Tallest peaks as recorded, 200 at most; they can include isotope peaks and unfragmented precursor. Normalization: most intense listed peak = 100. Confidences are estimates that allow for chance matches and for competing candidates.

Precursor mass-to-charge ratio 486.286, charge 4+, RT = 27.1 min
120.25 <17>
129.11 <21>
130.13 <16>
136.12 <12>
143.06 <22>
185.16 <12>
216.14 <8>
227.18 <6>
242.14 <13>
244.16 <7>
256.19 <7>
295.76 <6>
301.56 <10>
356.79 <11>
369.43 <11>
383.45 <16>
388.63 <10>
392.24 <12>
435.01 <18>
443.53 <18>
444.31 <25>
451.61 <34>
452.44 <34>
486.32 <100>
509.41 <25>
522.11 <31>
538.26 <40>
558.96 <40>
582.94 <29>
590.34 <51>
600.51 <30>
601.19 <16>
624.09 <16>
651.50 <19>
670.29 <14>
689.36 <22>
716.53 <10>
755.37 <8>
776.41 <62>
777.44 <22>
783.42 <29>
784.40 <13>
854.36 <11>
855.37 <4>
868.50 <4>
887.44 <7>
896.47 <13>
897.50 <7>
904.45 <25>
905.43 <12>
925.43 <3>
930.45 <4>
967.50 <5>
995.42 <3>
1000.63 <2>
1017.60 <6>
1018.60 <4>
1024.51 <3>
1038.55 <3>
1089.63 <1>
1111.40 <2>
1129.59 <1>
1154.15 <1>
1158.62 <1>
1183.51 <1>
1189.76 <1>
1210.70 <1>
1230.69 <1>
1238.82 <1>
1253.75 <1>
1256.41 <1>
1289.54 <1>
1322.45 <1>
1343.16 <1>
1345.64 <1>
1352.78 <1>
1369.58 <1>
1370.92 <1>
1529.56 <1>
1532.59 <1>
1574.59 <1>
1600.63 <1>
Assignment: AALLRNNTALQSVSLRSK (confident, 99%)
Calculated monoisotopic mass: 1941.1120 Da; Intensity explained: 33%; Bonds covered: 9 of 17; Source protein: Rho guanine nucleotide exchange factor 2 (Arhgef2, Q60875); Residues: 96-113; Protein's organism: Mus musculus; Measured neutral mass: 1941.115 Da
Fragment ions: 776.41 is y_7 | 590.34 is y_5 | 904.45 is y_8 | 509.41 is y_9 2+ | 689.36 is y_6 | 143.06 is b_2 | 777.44 is y_7 isotope | 129.11 is y_1-H2O | 185.16 is b_4 2+ | 905.43 is y_8 isotope | 854.36 is b_8 | 388.63 is y_7 2+ | 216.14 is y_2-H2O | 256.19 is b_3 | 887.44 is y_8-NH3 | 1017.60 is y_9 | 295.76 is y_5 2+ | 855.37 is b_8 isotope | 1018.60 is y_9 isotope | 925.43 is b_9 | 1038.55 is b_10 | 1000.63 is y_9-NH3 | 1352.78 is b_13 | 1253.75 is b_12

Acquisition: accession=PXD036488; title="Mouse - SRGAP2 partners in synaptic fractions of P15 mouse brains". In terms of species, the sample is from Mus musculus. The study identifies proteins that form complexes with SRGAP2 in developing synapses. Sample conditions: strain: Swiss; material: brain synaptic membrane fraction; time: postnatal day 15; extract: co-immunoprecipitation, on-bead tryptic digest. Enzyme: trypsin. Fragment spectra were generated by HCD and measured on Orbitrap Fusion. Fragment m/z values are accurate only to about 0.5.